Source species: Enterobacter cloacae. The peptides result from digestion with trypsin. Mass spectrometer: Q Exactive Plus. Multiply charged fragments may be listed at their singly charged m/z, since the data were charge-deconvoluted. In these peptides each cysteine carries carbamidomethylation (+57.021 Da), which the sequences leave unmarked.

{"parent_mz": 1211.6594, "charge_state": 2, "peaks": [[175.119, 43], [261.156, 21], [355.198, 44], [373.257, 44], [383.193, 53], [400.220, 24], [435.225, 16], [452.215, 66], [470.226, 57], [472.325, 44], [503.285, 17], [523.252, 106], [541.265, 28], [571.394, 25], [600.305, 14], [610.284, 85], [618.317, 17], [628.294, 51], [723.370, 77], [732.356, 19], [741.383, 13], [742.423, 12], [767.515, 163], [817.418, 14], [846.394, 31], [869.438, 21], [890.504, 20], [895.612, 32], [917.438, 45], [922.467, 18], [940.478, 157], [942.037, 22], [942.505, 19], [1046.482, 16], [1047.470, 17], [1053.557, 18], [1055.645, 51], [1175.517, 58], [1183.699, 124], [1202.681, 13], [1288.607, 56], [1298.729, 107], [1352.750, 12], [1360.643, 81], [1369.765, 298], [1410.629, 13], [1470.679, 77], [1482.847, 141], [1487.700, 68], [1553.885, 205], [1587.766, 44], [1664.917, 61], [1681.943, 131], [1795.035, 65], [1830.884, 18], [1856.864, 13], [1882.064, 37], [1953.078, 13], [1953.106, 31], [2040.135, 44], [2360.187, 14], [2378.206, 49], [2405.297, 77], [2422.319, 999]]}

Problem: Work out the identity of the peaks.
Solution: y1 +R 175.12, y3 +VV 373.26, y4 +V 472.33, y5 +V 571.39, y7 +PV 767.52, y8 +K 895.61, y9 +C 1055.65, y10 +Q 1183.70, y11 +D 1298.73, y12 +A 1369.77, y13 +I 1482.85, y14 +A 1553.89, y15 +Q 1681.94, y16 +L 1795.04, y17 +S 1882.06, y18 +A 1953.11, y19 +S 2040.14, b4 383.19, b5 +S 470.23, b6 +A 541.27, b7 +S 628.29, b8 +L 741.38, b9 +Q 869.44, b10 +A 940.48, b11 +I 1053.56, y12-NH3 1352.75, y15-NH3 1664.92, b5-H2O 452.22, b6-H2O 523.25, b7-H2O 610.28, b8-H2O 723.37, b10-H2O 922.47, a4 355.20, precursor 2422.32, internal ASLQ 400.22

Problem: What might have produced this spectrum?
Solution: [-17.0265]-QGTLSASLQAIADQCKPVVVVVR
P(correct): 99%

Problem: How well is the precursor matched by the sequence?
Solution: The mass error is -0.3 ppm, as the calculated m/z is 1211.6598.

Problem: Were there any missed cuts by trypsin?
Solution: Zero.